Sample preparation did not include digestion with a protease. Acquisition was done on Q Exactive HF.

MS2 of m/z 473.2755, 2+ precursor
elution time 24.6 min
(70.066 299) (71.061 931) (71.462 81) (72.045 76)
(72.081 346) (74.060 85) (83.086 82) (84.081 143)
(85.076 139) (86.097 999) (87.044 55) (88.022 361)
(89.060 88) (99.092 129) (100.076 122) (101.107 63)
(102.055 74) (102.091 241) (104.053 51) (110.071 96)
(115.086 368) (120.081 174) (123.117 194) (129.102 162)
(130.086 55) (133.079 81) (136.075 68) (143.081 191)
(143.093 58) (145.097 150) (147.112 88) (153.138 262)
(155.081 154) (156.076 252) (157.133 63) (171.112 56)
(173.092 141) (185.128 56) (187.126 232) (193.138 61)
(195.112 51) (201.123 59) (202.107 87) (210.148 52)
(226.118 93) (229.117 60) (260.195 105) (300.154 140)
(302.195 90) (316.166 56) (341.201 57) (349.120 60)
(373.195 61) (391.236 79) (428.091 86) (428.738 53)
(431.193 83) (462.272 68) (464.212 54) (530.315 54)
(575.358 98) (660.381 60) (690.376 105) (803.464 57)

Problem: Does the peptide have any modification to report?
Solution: No, none.

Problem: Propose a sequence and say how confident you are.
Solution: AALDIAMIK [almost certain]

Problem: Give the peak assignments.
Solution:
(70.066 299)[?] (71.061 931)[?] (71.462 81)[?] (72.045 76)[?]
(72.081 346)[?] (74.060 85)[?] (83.086 82)[?] (84.081 143)[imm(K-NH3)]
(85.076 139)[?] (86.097 999)[imm(L/I)] (87.044 55)[?] (88.022 361)[?]
(89.060 88)[?] (99.092 129)[?] (100.076 122)[?] (101.107 63)[imm(K)]
(102.055 74)[?] (102.091 241)[?] (104.053 51)[imm(M)] (110.071 96)[?]
(115.086 368)[a2+] (120.081 174)[?] (123.117 194)[?] (129.102 162)[y1-H2O+]
(130.086 55)[y1-NH3+] (133.079 81)[?] (136.075 68)[?] (143.081 191)[b2+]
(143.093 58)[?] (145.097 150)[?] (147.112 88)[y1+] (153.138 262)[?]
(155.081 154)[?] (156.076 252)[?] (157.133 63)[?] (171.112 56)[?]
(173.092 141)[?] (185.128 56)[?] (187.126 232)[?] (193.138 61)[?]
(195.112 51)[?] (201.123 59)[?] (202.107 87)[?] (210.148 52)[?]
(226.118 93)[?] (229.117 60)[?] (260.195 105)[y2+] (300.154 140)[int. ALD]
(302.195 90)[?] (316.166 56)[int. IAM] (341.201 57)[?] (349.120 60)[?]
(373.195 61)[?] (391.236 79)[y3+] (428.091 86)[?] (428.738 53)[?]
(431.193 83)[int. DIAM] (462.272 68)[y4+] (464.212 54)[?] (530.315 54)[?]
(575.358 98)[y5+] (660.381 60)[?] (690.376 105)[y6+] (803.464 57)[y7+]

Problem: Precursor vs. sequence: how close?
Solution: Since the calculated m/z is 473.2755, the error works out to 0.0 ppm.